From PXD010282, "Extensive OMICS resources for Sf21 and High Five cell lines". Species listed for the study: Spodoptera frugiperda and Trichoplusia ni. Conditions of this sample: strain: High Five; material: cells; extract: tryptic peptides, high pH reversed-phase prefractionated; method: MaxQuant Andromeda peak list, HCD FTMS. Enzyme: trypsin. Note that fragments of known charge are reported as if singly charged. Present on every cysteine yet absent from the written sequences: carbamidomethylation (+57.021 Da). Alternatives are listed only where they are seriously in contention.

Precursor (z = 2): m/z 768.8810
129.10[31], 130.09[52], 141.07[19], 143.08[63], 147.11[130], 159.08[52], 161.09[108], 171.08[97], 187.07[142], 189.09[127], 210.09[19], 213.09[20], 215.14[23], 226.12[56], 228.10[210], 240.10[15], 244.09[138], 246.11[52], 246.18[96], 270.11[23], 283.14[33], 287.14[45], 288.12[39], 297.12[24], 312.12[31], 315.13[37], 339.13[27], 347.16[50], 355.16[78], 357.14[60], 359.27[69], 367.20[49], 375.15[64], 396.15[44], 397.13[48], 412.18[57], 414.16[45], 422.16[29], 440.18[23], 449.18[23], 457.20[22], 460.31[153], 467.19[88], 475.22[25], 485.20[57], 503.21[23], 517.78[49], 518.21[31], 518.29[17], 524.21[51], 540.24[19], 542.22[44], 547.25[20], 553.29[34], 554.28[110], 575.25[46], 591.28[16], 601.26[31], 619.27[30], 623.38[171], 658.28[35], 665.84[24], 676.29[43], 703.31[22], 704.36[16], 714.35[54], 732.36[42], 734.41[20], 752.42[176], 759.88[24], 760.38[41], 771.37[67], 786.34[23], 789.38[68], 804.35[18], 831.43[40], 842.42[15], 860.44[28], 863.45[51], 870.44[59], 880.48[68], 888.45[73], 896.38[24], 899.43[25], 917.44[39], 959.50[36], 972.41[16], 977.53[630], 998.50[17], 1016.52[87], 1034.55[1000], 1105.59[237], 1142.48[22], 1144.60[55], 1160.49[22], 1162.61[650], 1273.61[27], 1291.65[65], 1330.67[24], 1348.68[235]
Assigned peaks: 129.10 = y1-18, 130.09 = y1-17, 141.07 = int. TG-18, 147.11 = y1, 159.08 = int. TG, 161.09 = a2, 171.08 = b2-18, 187.07 = int. GE, 189.09 = b2, 215.14 = int. TL, 226.12 = int. PQ, 228.10 = b3-18, 244.09 = int. GEG, 246.11 = b3, 246.18 = y2, 270.11 = int. TGE-18, 283.14 = int. GPQ, 288.12 = int. TGE, 315.13 = int. GEGA, 347.16 = a4, 355.16 = int. PQE, 357.14 = b4-18, 359.27 = y3, 375.15 = b4, 412.18 = int. GPQE, 414.16 = b5-18, 460.31 = y4, 475.22 = a6, 485.20 = b6-18, 503.21 = b6, 517.78 = y9^2, 542.22 = b7-18, 619.27 = int. PQEYT, 623.38 = y5, 665.84 = y13-18^2, 732.36 = int. PQEYTL, 734.41 = y6-18, 752.42 = y6, 759.88 = prec-18^2, 760.38 = prec-18^2 M+1, 863.45 = y7-17, 880.48 = y7, 896.38 = b10-18, 977.53 = y8, 1034.55 = y9, 1105.59 = y10, 1144.60 = y11-18, 1160.49 = b12-18, 1162.61 = y11, 1291.65 = y12, 1330.67 = y13-18, 1348.68 = y13
ID: STGEGAGPQEYTLVK (0.99)
PTMs: none
Error: +0.5 ppm
Backbone bonds with an ion: 13 of 14
Organism: Trichoplusia ni
Precursor neutral mass: 1535.747 Da